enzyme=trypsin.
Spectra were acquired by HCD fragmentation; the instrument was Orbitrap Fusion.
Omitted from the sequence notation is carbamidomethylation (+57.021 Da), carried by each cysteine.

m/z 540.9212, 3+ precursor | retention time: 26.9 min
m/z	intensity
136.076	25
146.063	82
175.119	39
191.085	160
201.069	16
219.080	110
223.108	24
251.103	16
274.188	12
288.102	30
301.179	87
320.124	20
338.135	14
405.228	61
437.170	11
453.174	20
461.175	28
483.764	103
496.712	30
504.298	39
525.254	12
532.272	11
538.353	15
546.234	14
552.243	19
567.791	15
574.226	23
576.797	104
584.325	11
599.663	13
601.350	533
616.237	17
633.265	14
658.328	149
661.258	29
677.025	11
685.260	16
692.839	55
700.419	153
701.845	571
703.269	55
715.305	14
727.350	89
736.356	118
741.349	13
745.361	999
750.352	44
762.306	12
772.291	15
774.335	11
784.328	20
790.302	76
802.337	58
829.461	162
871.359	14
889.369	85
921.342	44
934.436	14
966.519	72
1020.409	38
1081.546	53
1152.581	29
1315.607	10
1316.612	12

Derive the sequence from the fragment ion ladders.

The 3+ precursor ion, m/z 540.9212, has neutral mass 1619.742 Da.

y ions: C-terminus first, starting mass water plus a proton (19.018):
y1 175.119: +156.101 = R
y2 274.188: +99.069 = V
y3 405.228: +131.040 = M
y4 504.298: +99.070 = V
y5 601.350: +97.052 = P
y6 700.419: +99.069 = V
y7 829.461: +129.042 = E
y8 966.519: +137.058 = H
y9 1081.546: +115.027 = D
y10 1152.581: +71.035 = A
From the end of the y ladder to the whole peptide (MH+): 468.17 = a gap, not read here

b ladder, starting at 1.007 for a proton, read from the N-terminus:
b2 219.080: +218.073 = a mass that would fit A + M(+15.99), or M + S
b 921.342: +702.262 = a gap, not read here
b 1020.409: +99.067 = V

Between the cleavages of b 219.080 and y 1152.581, by the precursor mass: 250.10 = a mass that would fit S + Y

Putting the steps together: [218.073 Da][250.10 Da]ADHEVPVMVR. This is not a full sequence.

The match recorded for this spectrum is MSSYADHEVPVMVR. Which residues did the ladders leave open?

The gap of 218.073 is MS, calculated 218.073.
The gap of 250.10 is SY, calculated 250.095.
The peptide's calculated mass is 1619.744 Da.

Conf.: 0.99
Peak annotations: 175.119 y1 | 274.188 y2 | 405.228 y3 | 504.298 y4 | 601.350 y5 | 301.179 y5²⁺ | 700.419 y6 | 829.461 y7 | 966.519 y8 | 483.764 y8²⁺ | 1081.546 y9 | 1152.581 y10 | 576.797 y10²⁺ | 658.328 y11²⁺ | 701.845 y12²⁺ | 745.361 y13²⁺ | 219.080 b2 | 921.342 b8 | 461.175 b8²⁺ | 1020.409 b9 | 584.325 y5-NH3 | 532.272 y9-H2O²⁺ | 567.791 y10-H2O²⁺ | 692.839 y12-H2O²⁺ | 736.356 y13-H2O²⁺ | 201.069 b2-H2O | 288.102 b3-H2O | 191.085 a2 | 223.108 int(SY-CO) | 251.103 int(SY) | 320.124 int(SSY-H2O) | 338.135 int(SSY) | 437.170 int(SYAD) | 453.174 int(ADHE) | 136.076 immonium Y